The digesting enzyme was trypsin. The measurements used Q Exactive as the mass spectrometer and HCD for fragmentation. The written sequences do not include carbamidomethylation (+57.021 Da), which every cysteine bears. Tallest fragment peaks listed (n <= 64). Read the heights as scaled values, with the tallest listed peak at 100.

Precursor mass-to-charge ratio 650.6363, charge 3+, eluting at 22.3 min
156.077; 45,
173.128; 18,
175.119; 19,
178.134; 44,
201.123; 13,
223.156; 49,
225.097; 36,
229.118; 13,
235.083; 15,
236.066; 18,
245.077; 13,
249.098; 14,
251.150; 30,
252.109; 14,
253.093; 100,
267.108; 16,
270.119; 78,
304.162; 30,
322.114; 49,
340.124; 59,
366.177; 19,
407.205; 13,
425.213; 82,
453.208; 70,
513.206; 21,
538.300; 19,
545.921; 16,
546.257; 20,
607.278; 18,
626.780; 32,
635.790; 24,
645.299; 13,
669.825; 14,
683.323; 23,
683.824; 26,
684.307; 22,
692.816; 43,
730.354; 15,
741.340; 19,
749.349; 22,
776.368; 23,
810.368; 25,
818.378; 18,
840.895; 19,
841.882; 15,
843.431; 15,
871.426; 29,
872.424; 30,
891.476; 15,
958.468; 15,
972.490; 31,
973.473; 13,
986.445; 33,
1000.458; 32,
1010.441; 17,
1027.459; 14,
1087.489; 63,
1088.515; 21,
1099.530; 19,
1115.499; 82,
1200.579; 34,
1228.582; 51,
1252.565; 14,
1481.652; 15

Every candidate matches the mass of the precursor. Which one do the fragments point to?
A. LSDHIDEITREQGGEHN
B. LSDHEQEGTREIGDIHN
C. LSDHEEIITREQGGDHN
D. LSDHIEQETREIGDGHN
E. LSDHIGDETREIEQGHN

A (LSDHIDEITREQGGEHN).

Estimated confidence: 99%
Fragment annotation: a(2) 173.128, b(2) 201.123, y(2)-H2O 252.109, y(2)-NH3 253.093, y(2) 270.119, internal-SDH-H2O 322.114, internal-SDH 340.124, internal-DHI 366.177, a(4) 425.213, b(4) 453.208, y(5) 513.206, y(11)-NH3 2+ 626.780, y(12) 2+ 692.816, y(13) 2+ 749.349, b(14) 2+ 776.368, b(7) 810.368, b(15) 2+ 840.895, y(9)-NH3 1010.441, y(9) 1027.459, y(11)-NH3 1252.565